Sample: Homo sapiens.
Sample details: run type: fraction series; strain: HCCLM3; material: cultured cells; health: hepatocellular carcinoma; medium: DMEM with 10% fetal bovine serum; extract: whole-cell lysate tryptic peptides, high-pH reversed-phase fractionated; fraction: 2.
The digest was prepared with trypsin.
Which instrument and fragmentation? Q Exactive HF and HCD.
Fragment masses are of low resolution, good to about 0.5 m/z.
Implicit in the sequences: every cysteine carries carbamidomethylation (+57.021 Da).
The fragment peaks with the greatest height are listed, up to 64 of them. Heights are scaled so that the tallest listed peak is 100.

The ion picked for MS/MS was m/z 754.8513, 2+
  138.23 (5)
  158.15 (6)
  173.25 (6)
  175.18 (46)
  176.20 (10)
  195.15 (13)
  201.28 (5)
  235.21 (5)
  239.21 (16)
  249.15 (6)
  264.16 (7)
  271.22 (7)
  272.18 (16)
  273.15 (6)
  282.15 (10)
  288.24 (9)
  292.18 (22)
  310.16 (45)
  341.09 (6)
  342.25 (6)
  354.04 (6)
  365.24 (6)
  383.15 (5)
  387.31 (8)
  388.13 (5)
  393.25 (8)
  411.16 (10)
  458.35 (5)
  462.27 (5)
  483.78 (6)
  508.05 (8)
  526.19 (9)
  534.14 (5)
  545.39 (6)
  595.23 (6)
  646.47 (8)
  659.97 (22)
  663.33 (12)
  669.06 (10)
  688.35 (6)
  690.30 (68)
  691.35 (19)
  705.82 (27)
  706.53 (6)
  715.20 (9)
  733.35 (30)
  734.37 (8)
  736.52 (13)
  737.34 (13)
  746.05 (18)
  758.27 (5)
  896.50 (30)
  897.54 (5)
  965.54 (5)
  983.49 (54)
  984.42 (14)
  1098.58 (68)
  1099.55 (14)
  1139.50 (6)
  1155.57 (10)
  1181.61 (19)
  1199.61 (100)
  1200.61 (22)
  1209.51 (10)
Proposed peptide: DGHTDSYSTSAVLR
ID confidence: confident
Alternative assignments: n/a
Elemental formula: C62H97N19O25; Theoretical neutral mass: 1507.6903 Da; Precursor mass error: -1.5 ppm; Bond coverage: 12 of 13; Protein: Liprin-alpha-1 (PPFIA1, Q13136); Position in protein: 540-553; Taxon: Homo sapiens; Neutral mass: 1507.688 Da; Specificity: one end was not made by the enzyme
Fragment assignments: y11 (1199.61), y10 (1098.58), y9 (983.49), y1 (175.18), b3 (310.16), y7 (733.35), y8 (896.50), y12-H2O 2+ (659.97), y11 iso1 (1200.61), b3-H2O (292.18), y11-H2O (1181.61), prec-H2O 2+ (746.05), y9 iso1 (984.42), y10 iso1 (1099.55), y12 2+ (669.06), a3 (282.15), b4 (411.16), b5 (526.19), y2 (288.24), y7 iso1 (734.37), y6 (646.47), b4-H2O (393.25), b5-H2O (508.05), y3 (387.31), y2-NH3 (271.22), y5 (545.39), y13-H2O 2+ (688.35), b6-H2O (595.23), y1-NH3 (158.15), y8 iso1 (897.54), b7-H2O (758.27), a4 (383.15), y9-H2O (965.54), y4 (458.35)